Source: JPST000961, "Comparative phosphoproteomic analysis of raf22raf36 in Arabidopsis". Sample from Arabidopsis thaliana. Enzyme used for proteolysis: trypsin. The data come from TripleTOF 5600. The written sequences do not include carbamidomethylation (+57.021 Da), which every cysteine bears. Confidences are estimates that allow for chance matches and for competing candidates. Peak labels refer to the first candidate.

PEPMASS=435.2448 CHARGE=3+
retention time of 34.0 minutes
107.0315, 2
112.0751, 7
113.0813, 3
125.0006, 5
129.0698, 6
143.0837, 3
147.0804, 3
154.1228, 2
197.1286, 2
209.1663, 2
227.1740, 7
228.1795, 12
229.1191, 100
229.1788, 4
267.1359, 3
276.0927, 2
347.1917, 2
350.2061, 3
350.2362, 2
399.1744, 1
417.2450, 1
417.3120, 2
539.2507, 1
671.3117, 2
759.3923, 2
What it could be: not identified
Neutral mass: 1302.713 Da